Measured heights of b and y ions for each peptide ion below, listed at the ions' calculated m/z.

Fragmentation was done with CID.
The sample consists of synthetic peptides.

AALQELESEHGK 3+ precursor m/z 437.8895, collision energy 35
143.081 21 b2
147.113 1 y1
171.100 1 y3++
204.134 1 y2
235.622 1 y4++
256.166 10 b3
279.138 5 y5++
341.193 2 y3
343.659 3 y6++
384.224 7 b4
400.201 13 y7++
464.722 25 y8++
470.236 1 y4
513.267 5 b5
528.751 100 y9++
554.767 1 b10++
557.268 8 y5
583.278 1 b11++
620.812 91 y11++
626.351 4 b6
686.310 6 y6
755.393 1 b7
799.394 3 y7
842.425 1 b8
928.437 5 y8
971.468 1 b9
1056.496 1 y9

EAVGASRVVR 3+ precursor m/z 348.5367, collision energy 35
137.597 1 y2++
175.119 2 y1
187.132 1 y3++
201.087 1 b2
265.182 3 y4++
274.187 3 y2
300.155 1 b3
308.698 32 y5++
344.217 4 y6++
357.177 1 b4
372.727 100 y7++
422.262 6 y8++
428.214 2 b5
457.780 1 y9++
515.246 1 b6
616.389 1 y5
770.416 1 b8

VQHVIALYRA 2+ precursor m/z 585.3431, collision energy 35
228.134 4 b2
246.156 2 y2
289.176 1 b5++
297.174 1 y5++
365.193 16 b3
381.237 1 b7++
403.250 1 y7++
409.219 7 y3
462.769 1 b8++
464.262 19 b4
471.780 100 y8++
522.303 10 y4
535.809 3 y9++
540.819 40 b9++
577.346 10 b5
593.341 21 y5
648.383 6 b6
706.425 54 y6
761.467 6 b7
805.493 26 y7
924.530 2 b8
942.552 26 y8
1070.611 1 y9
1080.631 1 b9

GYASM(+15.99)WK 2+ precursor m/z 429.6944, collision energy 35
147.113 2 y1
221.092 33 b2
284.133 1 y4++
292.129 12 b3
319.652 5 y5++
333.192 5 y2
379.161 4 b4
401.184 8 y6++
480.228 10 y3
526.197 4 b5
567.260 30 y4
638.297 100 y5
712.276 2 b6

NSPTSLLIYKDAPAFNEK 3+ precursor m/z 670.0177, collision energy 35
202.082 16 b2
269.137 1 y4++
276.155 1 y2
299.135 2 b3
304.656 1 y5++
353.182 28 y6++
388.701 3 y7++
390.198 5 y3
400.183 3 b4
446.214 2 y8++
487.215 4 b5
510.261 17 y9++
537.267 10 y4
559.316 8 b10++
591.793 27 y10++
600.299 11 b6
608.304 29 y5
616.830 16 b11++
652.348 100 b12++
704.877 17 y12++
705.357 86 y6
713.383 6 b7
736.393 2 b14++
761.419 22 y13++
776.394 19 y7
804.935 34 y14++
809.927 13 b15++
826.467 12 b8
855.459 63 y15++
866.949 15 b16++
891.421 61 y8
931.470 11 b17++
947.501 18 y17++
989.530 5 b9
1019.516 5 y9
1117.625 1 b10
1182.579 4 y10
1232.652 1 b11
1295.663 1 y11
1303.689 4 b12
1471.779 1 b14

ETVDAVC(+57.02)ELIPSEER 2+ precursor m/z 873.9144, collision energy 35
304.162 2 y2
330.166 1 b3
422.232 1 y7++
433.204 1 y3
445.193 1 b4
516.230 1 b5
520.236 2 y4
615.298 2 b6
616.303 1 y10++
617.289 100 y5
709.335 1 y12++
730.373 17 y6
758.869 1 y13++
775.329 1 b7
809.393 2 y14++
843.457 4 y7
904.372 1 b8
972.500 3 y8
1017.456 7 b9
1130.540 30 b10
1132.530 12 y9
1227.593 1 b11
1231.599 3 y10
1302.636 1 y11
1314.625 1 b12
1417.663 1 y12
1443.667 1 b13
1516.731 1 y13
1572.710 1 b14
1617.779 1 y14

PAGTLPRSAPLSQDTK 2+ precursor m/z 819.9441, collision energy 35
248.160 17 y2
327.166 7 b4
363.187 8 y3
426.240 2 b9++
430.230 1 y8++
440.250 5 b5
474.767 1 b10++
491.246 5 y4
531.309 3 b11++
537.303 1 b6
578.278 23 y5
600.323 5 y11++
638.854 4 b13++
656.865 6 y12++
691.362 5 y6
693.404 9 b7
696.367 52 b14++
707.388 7 y13++
735.899 40 y14++
746.891 18 b15++
771.418 25 y15++
780.436 10 b8
788.415 50 y7
851.473 62 b9
859.452 5 y8
946.484 7 y9
948.526 2 b10
1061.610 45 b11
1102.585 2 y10
1148.642 16 b12
1199.638 45 y11
1276.701 23 b13
1312.722 7 y12
1391.728 100 b14
1413.770 1 y13
1470.791 3 y14
1492.775 5 b15
1541.828 1 y15

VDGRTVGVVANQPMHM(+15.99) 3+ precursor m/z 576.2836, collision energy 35
166.053 15 y1
215.103 4 b2
265.140 9 b5++
266.106 5 y4++
272.124 2 b3
303.112 1 y2
330.136 3 y5++
343.185 3 b7++
387.157 9 y6++
392.719 21 b8++
422.676 24 y7++
428.225 40 b4
434.153 9 y3
442.253 28 b9++
472.210 16 y8++
477.772 36 b10++
529.273 8 b5
531.205 100 y4
534.793 38 b11++
550.255 13 y10++
598.823 93 b12++
628.341 10 b6
647.349 6 b13++
650.313 10 y12++
659.264 24 y5
685.363 15 b7
712.869 11 b14++
728.363 4 y13++
773.307 47 y6
781.399 57 b15++
784.431 27 b8
814.388 8 y15++
844.344 26 y7
883.500 19 b9
943.412 6 y8
954.537 9 b10
1068.580 2 b11
1099.502 1 y10
1196.638 1 b12